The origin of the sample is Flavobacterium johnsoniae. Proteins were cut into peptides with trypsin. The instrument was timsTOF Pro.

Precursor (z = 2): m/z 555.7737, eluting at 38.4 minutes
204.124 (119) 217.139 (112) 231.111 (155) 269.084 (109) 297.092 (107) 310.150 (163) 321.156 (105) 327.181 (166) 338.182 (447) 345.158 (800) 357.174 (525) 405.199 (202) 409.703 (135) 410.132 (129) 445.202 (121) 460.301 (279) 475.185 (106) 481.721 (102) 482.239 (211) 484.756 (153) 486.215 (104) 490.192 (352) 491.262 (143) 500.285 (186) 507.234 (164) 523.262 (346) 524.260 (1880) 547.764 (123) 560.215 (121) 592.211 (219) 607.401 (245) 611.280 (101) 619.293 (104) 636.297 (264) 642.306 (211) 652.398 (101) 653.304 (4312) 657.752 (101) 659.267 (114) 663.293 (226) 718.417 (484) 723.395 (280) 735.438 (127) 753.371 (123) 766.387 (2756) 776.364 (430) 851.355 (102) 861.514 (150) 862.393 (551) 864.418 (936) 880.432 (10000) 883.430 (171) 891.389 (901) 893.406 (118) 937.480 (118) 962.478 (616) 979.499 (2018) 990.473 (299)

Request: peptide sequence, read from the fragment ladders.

The precursor ion at m/z 555.7737 carries charge 2+, so its neutral mass is 1109.533 Da.

y ladder, starting at 19.018 for water plus a proton, read from the C-terminus:
y2 338.182: +319.164 = a gap consistent with R + Y
y3 524.260: +186.078 = W
y4 653.304: +129.044 = E
y5 766.387: +113.083 = L/I
y6 880.432: +114.045 = N
y7 979.499: +99.067 = V
From the final y ion to the whole peptide (MH+): 131.04 = M

Partial sequence: MVNLEW<gap 319.164>. Leu and Ile weigh the same, so both are written L.

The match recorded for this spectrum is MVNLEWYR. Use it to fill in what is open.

- YR: calculated 319.164, observed 319.164
Whole peptide: calculated 1109.533 Da, measured 1109.533.

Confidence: 99%
Peaks accounted for: 321.156 = y(2)-NH3+ | 338.182 = y(2)+ | 345.158 = b(3)+ | 357.174 = internal NLE | 507.234 = y(3)-NH3+ | 524.260 = y(3)+ | 653.304 = y(4)+ | 766.387 = y(5)+ | 880.432 = y(6)+ | 962.478 = y(7)-NH3+ | 979.499 = y(7)+